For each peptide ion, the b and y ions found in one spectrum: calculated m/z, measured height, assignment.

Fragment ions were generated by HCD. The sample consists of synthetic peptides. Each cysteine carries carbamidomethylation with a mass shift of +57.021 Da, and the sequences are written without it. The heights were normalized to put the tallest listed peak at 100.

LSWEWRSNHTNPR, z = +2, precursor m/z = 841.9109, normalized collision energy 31
175.119	18	y1
272.172	40	y2
386.215	11	y3
487.262	13	y4
584.292	100	y9^2
624.321	12	y5
706.329	19	b11^2
741.853	9	y11^2
785.369	11	y12^2
825.396	75	y7
858.426	20	b6
1059.501	11	b8
1411.650	23	b11

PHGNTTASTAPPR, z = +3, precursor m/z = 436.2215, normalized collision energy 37
175.119	40	y1
185.116	16	y3^2
203.595	1	b4^2
220.634	2	y4^2
235.119	38	b2
254.119	1	b5^2
272.172	24	y2
292.140	6	b3
304.643	1	b6^2
340.162	1	b7^2
369.224	100	y3
406.183	14	b4
440.262	51	y4
507.231	8	b5
541.309	28	y5
608.279	9	b6
628.341	39	y6
679.316	7	b7
699.378	17	y7
766.348	1	b8

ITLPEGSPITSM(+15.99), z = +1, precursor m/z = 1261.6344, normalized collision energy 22
253.085	1	y2
354.133	2	y3
554.318	1	b5
564.270	66	y5
611.340	1	b6
651.302	7	y6
698.372	9	b7
708.323	14	y7
795.425	3	b8
837.366	1	y8
908.509	28	b9
934.419	100	y9
1009.556	17	b10
1047.503	25	y10
1096.589	15	b11
1148.550	2	y11

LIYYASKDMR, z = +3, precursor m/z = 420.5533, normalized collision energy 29
175.119	9	y1
227.175	11	b2
275.144	1	y4^2
306.159	93	y2
318.660	5	y5^2
354.179	17	y6^2
421.186	8	y3
435.711	33	y7^2
517.242	36	y8^2
549.281	10	y4
573.784	8	y9^2
624.339	1	b5
636.313	41	y5
707.350	100	y6
870.414	46	y7
1033.477	5	y8

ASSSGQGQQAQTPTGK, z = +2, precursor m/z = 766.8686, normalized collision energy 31
147.113	2	y1
159.076	5	b2
204.134	14	y2
305.182	7	y3
333.140	2	b4
390.162	2	b5
402.235	100	y4
503.282	39	y5
518.221	9	b6
572.291	3	y11^2
575.242	1	b7
600.802	3	y12^2
631.341	14	y6
644.318	4	y13^2
687.834	8	y14^2
702.378	19	y7
830.437	22	y8
831.359	6	b9
902.396	4	b10
958.495	7	y9
1015.517	49	y10
1030.455	4	b11
1131.503	8	b12
1143.575	6	y11
1200.597	14	y12
1287.629	5	y13
1374.661	2	y14